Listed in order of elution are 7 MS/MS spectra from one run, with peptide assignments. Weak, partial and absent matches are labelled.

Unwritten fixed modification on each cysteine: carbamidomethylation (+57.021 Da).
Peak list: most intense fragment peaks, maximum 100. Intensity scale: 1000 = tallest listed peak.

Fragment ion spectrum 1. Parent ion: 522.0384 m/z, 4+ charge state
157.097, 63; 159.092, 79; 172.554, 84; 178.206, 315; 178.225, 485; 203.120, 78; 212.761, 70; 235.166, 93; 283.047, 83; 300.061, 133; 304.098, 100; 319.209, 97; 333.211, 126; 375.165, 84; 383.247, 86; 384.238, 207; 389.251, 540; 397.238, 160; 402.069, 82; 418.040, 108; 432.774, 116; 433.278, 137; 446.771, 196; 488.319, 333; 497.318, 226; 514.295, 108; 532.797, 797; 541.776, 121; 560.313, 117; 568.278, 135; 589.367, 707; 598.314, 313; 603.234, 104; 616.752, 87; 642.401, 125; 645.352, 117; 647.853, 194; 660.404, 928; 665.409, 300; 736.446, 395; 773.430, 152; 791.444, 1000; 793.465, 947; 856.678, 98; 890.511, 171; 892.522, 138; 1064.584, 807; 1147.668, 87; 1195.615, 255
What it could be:
* LNRLPAAGVGDMVMATVK(+114.04)K, 99%
Mods: a diglycine remnant of ubiquitin on K18
Precursor mass error: +0.5 ppm
Cleavages seen: 13 of 18
Taxon: Homo sapiens
Measured neutral mass: 2084.124 Da
Stretches of unproven order: L1-R3, P5-A6, G10-D11, K18-K19
Fragment annotation: 157.10 -> GV internal, 304.10 -> GDM internal, 333.21 -> b6²⁺, 384.24 -> b3, 389.25 -> y2, 397.24 -> b8²⁺, 446.77 -> b9²⁺, 488.32 -> y3, 497.32 -> b4, 514.30 -> ATVK(+114.04) internal, 532.80 -> b11²⁺, 589.37 -> y4, 598.31 -> b12²⁺, 647.85 -> b13²⁺, 660.40 -> y5, 665.41 -> b6, 736.45 -> b7, 773.43 -> y6-H2O, 791.44 -> y6, 793.47 -> b8, 890.51 -> y7, 1064.58 -> b11, 1195.62 -> b12

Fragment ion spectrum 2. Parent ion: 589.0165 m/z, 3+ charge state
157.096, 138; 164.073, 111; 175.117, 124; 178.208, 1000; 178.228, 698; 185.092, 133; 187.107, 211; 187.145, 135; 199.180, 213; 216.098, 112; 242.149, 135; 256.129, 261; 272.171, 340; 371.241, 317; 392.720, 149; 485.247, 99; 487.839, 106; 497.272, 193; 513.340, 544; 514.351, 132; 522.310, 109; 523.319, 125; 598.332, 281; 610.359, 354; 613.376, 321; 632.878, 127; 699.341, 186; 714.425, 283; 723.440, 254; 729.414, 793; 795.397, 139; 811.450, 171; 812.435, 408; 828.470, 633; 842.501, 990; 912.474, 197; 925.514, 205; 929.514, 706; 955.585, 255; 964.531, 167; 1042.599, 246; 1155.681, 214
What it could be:
* SPALQILLTNTK(+114.04)VPR, 99%
Mods: a diglycine remnant of ubiquitin on K12
Precursor mass error: +1.1 ppm
Cleavages seen: 12 of 14
Taxon: Homo sapiens
Measured neutral mass: 1764.028 Da
Stretches of unproven order: S1-P2, L4-Q5
Fragment annotation: 157.10 -> a2, 175.12 -> y1, 185.09 -> b2, 256.13 -> b3, 272.17 -> y2, 371.24 -> y3, 497.27 -> b5, 610.36 -> b6, 613.38 -> y4, 714.43 -> y5, 723.44 -> b7, 828.47 -> y6, 929.51 -> y7, 1042.60 -> y8, 1155.68 -> y9

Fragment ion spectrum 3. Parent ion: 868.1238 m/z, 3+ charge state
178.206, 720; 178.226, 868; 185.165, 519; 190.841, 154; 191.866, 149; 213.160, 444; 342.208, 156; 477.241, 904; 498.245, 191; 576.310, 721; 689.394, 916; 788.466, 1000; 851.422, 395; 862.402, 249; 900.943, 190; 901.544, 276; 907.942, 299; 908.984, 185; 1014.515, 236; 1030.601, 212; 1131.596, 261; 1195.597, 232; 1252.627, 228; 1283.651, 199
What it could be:
* VLEDSDLK(+114.04)KSDIDEIVLVGGSTR, 55%
* VLEDSDLKK(+114.04)SDIDEIVLVGGSTR, 35%
Taxon: Homo sapiens
Measured neutral mass: 2601.350 Da
Fragment annotation (top candidate): 185.17 -> a2, 213.16 -> b2, 342.21 -> b3, 477.24 -> y5, 576.31 -> y6, 689.39 -> y7, 788.47 -> y8, 851.42 -> b14²⁺, 901.54 -> y9, 907.94 -> b15²⁺, 1014.52 -> b8, 1030.60 -> y10, 1195.60 -> y21²⁺

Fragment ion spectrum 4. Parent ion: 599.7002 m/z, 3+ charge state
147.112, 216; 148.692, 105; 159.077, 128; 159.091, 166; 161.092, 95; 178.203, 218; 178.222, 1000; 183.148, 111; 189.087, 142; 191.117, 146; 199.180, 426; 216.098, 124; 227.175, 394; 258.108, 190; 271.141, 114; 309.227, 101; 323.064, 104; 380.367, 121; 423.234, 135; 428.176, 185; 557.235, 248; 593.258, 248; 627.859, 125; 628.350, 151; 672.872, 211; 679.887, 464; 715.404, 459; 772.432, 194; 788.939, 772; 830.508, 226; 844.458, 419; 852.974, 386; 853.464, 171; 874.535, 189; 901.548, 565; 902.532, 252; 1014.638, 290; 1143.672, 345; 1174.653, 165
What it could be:
* ILLLGLDNAGK(+114.04)TTLLK, 55%
* ILLLGLDNAGKTTLLK(+114.04), 35%
Taxon: Homo sapiens
Measured neutral mass: 1796.079 Da
Fragment annotation (top candidate): 147.11 -> y1, 199.18 -> a2, 227.18 -> b2, 672.87 -> y12²⁺, 874.54 -> y7, 1174.65 -> y10

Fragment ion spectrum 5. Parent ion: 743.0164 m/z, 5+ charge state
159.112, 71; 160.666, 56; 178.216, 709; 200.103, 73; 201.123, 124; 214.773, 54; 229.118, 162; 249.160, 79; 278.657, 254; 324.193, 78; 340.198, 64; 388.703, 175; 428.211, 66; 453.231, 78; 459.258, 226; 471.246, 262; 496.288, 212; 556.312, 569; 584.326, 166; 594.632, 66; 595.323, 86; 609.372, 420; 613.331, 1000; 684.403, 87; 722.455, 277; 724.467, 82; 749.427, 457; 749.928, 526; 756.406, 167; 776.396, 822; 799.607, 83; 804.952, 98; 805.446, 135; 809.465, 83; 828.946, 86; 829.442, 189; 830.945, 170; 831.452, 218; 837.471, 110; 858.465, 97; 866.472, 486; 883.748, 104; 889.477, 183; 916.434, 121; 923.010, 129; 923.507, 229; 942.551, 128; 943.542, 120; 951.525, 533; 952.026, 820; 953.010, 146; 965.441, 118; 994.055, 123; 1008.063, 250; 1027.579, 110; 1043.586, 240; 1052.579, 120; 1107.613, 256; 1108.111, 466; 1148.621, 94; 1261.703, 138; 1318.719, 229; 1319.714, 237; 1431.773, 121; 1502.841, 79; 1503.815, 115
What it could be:
* EVIELPVKHPELFEALGIAQPK(+114.04)GVLLYGPPGTGK, 90%
Mods: a diglycine remnant of ubiquitin on K22
Precursor mass error: +0.2 ppm
Cleavages seen: 15 of 33
Taxon: Homo sapiens
Measured neutral mass: 3710.046 Da
Stretches of unproven order: E1-V2, I3-E4, P6-E14, P21-L25, P30-K34
Fragment annotation: 200.10 -> AQ internal, 201.12 -> a2, 229.12 -> b2, 278.66 -> y6²⁺, 324.19 -> b3-H2O, 340.20 -> PK(+114.04) internal, 388.70 -> y8²⁺, 453.23 -> b4-H2O, 459.26 -> y5, 471.25 -> b4, 496.29 -> PK(+114.04)GV internal, 556.31 -> y6, 584.33 -> b5, 595.32 -> y7-H2O, 609.37 -> PK(+114.04)GVL internal, 613.33 -> y7, 684.40 -> y20³⁺, 722.46 -> PK(+114.04)GVLL internal, 749.43 -> y14²⁺, 749.93 -> y14²⁺ 13C, 776.40 -> y8, 804.95 -> y15-NH3²⁺, 830.95 -> b14²⁺, 831.45 -> b14²⁺ 13C, 866.47 -> b15²⁺, 889.48 -> y9, 923.01 -> b16²⁺, 923.51 -> b16²⁺ 13C, 951.53 -> b17²⁺, 952.03 -> b17²⁺ 13C, 1008.06 -> b18²⁺, 1027.58 -> b9-H2O, 1043.59 -> b19²⁺, 1052.58 -> b28³⁺, 1107.61 -> b20²⁺, 1108.11 -> b20²⁺ 13C

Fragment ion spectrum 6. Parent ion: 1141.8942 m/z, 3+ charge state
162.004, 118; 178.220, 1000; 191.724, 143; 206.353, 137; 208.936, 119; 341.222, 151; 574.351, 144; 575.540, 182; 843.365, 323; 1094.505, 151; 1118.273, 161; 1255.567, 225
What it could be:
* VLQLLK(+114.04)TGSGDADDSLLEQANNAIGDYFADR, 60%
Measured neutral mass: 3422.661 Da
Fragment annotation: 341.22 -> b3, 843.37 -> y7, 1255.57 -> y11

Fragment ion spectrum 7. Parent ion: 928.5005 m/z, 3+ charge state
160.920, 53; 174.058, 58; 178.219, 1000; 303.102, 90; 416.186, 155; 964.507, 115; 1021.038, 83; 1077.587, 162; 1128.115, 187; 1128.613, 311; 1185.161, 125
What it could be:
* (+42.01)-MELITILEK(+114.04)TVSPDRLELEAAQK, 85%
* (+42.01)-MELITILEKTVSPDRLELEAAQK(+114.04), 5%
Mods: acetylation on the N-terminus and a diglycine remnant of ubiquitin on K9
Precursor mass error: +0.4 ppm
Cleavages seen: 7 of 22
Taxon: Homo sapiens
Measured neutral mass: 2782.480 Da
Stretches of unproven order: E8-K23
Fragment annotation (top candidate): 174.06 -> b1, 303.10 -> b2, 416.19 -> b3, 964.51 -> y16²⁺, 1021.04 -> y17²⁺, 1077.59 -> y18²⁺, 1128.12 -> y19²⁺, 1128.61 -> y19²⁺ 13C

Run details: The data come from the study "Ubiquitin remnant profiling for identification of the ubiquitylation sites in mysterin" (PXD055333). The sample derives from Homo sapiens. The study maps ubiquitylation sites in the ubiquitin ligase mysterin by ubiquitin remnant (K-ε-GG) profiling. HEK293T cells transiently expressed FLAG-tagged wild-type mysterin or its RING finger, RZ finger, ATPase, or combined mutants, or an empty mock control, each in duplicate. Experimental condition: strain: HEK293T; material: cells; genotype: mysterin RING finger mutant (H4014N) overexpression; extract: K-ε-GG ubiquitin remnant peptide enrichment. Proteins were digested with trypsin. Fragmentation by HCD; spectra measured on Orbitrap Fusion Lumos.